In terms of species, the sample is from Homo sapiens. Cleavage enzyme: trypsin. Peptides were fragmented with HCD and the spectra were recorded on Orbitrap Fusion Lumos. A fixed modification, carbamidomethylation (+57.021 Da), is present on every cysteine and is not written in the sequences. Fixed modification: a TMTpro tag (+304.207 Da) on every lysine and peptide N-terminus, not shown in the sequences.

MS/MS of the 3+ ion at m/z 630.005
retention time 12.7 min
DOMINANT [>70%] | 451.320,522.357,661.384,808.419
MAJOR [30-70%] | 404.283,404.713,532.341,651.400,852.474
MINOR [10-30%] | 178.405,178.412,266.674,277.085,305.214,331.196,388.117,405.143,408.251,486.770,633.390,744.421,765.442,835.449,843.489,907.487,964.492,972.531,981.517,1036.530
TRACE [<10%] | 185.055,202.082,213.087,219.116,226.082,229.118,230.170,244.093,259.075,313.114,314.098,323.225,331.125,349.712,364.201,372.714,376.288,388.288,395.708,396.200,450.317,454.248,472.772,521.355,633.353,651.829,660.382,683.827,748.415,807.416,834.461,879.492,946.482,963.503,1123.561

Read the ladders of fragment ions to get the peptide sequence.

Precursor record: m/z 630.005 | charge 3+ | neutral mass 1886.993 Da.

Beginning at water plus a proton (19.018), read the y ions from the C-terminus:
y1 451.320: +432.302 = K(+304.21)
y2 522.357: +71.037 = A
y3 651.400: +129.043 = E
y4 765.442: +114.042 = N
y5 852.474: +87.032 = S
y6 981.517: +129.043 = E
From the end of the y ladder to the whole peptide (MH+): 906.48 = residues not identified by this step

For the b series, read from the N-terminus and start from a proton (1.007):
b1 404.283: +403.276 = V with the terminal +304.21
b2 532.341: +128.058 = Q
b3 661.384: +129.043 = E
b4 808.419: +147.035 = M(+15.99)
b5 907.487: +99.068 = V
b6 1036.530: +129.043 = E
b7 1123.561: +87.031 = S

The match is the peptide VQEM[Oxidation]VESNEAK. Its calculated mass is 1886.990 Da.

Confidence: firm
Fragment assignments: 202.08 [SN internal], 226.08 [NE-H2O internal], 229.12 [VE internal], 244.09 [NE internal], 259.08 [EM[Oxidation]-H2O internal], 277.09 [EM[Oxidation] internal], 305.21 [tag ion], 313.11 [ESN-H2O internal], 331.13 [ESN internal], 376.29 [a1], 404.28 [b1], 405.14 [QEM[Oxidation] internal], 451.32 [y1], 522.36 [y2], 532.34 [b2], 633.39 [a3], 651.40 [y3], 661.38 [b3], 744.42 [b4-CH4SO], 748.42 [y4-NH3], 765.44 [y4], 808.42 [b4], 834.46 [y5-H2O], 835.45 [y5-NH3], 843.49 [b5-CH4SO], 852.47 [y5], 879.49 [a5], 907.49 [b5], 963.50 [y6-H2O], 964.49 [y6-NH3], 972.53 [b6-CH4SO], 981.52 [y6], 1036.53 [b6], 1123.56 [b7]